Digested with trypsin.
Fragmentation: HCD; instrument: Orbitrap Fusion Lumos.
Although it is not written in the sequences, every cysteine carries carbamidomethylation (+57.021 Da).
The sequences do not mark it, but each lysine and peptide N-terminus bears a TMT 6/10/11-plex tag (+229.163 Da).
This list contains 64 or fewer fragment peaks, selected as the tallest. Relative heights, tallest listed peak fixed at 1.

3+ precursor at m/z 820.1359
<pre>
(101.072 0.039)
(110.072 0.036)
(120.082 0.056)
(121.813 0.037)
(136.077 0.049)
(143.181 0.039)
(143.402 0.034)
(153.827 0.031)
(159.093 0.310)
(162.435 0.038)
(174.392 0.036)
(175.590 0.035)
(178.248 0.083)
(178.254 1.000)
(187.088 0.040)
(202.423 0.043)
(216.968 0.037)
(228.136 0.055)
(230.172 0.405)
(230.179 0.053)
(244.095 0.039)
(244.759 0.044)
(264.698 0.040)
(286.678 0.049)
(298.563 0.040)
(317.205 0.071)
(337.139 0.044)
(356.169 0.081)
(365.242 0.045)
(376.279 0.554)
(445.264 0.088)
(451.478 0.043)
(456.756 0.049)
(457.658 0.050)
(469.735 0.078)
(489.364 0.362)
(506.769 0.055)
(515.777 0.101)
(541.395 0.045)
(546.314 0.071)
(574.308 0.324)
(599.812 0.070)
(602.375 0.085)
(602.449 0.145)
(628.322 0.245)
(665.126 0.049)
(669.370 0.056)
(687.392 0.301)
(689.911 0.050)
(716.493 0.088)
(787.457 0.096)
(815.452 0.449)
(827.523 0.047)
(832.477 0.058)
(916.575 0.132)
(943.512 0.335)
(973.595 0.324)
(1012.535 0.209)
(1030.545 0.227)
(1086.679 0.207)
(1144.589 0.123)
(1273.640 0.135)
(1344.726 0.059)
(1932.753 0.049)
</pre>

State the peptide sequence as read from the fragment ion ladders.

The precursor sits at m/z 820.1359 with charge 3+, so the neutral mass is 2457.386 Da.

y series, read from the C-terminus, starting from water plus a proton (19.018):
y1 376.279: +357.261 = K(+229.16)
y2 489.364: +113.085 = L/I
y3 602.449: +113.085 = L/I
y4 716.493: +114.044 = N
y6 916.575: +200.082 = tentatively A + E, order unknown
y7 973.595: +57.020 = G
y8 1086.679: +113.084 = L/I
Delta (MH+ - last y): 1371.71 = an open gap

The b-ion series, read from the N-terminus, with a start of 1.007 (one proton):
b1 317.205: +316.198 = S with the terminal +229.16
b2 445.264: +128.059 = Q
b3 574.308: +129.044 = E
b4 687.392: +113.084 = L/I
b5 815.452: +128.060 = Q
b6 943.512: +128.060 = Q
b7 1030.545: +87.033 = S
b9 1273.640: +243.095 = tentatively D + Q, or E + N, or G + W, order unknown

Joining the ladders at b 1273.640 and y 1086.679: 99.08 = V

What the steps support is SQELQQS[243.095 Da]VLG[200.082 Da]NLLK; they leave the rest open. Leu and Ile weigh the same, so both are written L.

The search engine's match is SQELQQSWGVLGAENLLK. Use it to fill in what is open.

The gap of 243.095 is WG, calculated 243.101.
The gap of 200.082 is AE, calculated 200.080.
The whole peptide comes to 2457.363 Da, against 2457.386 measured.

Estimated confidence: 99%
Labelled peaks:
  101.072 immonium Q
  159.093 immonium W
  228.136 NL internal
  230.172 whole tag
  244.095 EN internal
  317.205 b1
  376.279 y1
  445.264 b2
  489.364 y2
  546.314 a3
  574.308 b3
  602.449 y3
  687.392 b4
  716.493 y4
  787.457 a5
  815.452 b5
  827.523 y5-H2O
  916.575 y6
  943.512 b6
  973.595 y7
  1012.535 b7-H2O
  1030.545 b7
  1086.679 y8
  1273.640 b9